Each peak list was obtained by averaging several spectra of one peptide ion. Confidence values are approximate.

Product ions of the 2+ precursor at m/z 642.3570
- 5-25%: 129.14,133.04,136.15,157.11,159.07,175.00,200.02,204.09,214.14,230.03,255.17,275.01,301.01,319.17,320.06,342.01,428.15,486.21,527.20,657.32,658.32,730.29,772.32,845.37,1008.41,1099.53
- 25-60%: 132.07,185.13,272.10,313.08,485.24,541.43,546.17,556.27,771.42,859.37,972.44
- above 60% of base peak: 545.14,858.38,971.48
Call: IAQLSNTAGGVPR, 0.99
Modified residues: none | Elemental formula: C54H94N18O18 | Residues whose order the peaks leave open: I1-A2, G10-V11
Assignments: 157.11 = a2 or y1-H2O | 175.00 = y1 | 185.13 = b2 | 255.17 = y2-NH3 | 272.10 = y2 | 313.08 = b3 | 428.15 = y4 | 485.24 = y5 | 486.21 = y5 M+1 | 541.43 = y11-H2O++ | 556.27 = y6 | 657.32 = y7 | 771.42 = y8 | 772.32 = y8 M+1 | 858.38 = y9 | 859.37 = y9 M+1 | 971.48 = y10 | 972.44 = y10 M+1 | 1099.53 = y11

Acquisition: The sample originates from Zea mays. Frag. method: HCD. The fragment scans are low resolution (about ±0.5 m/z).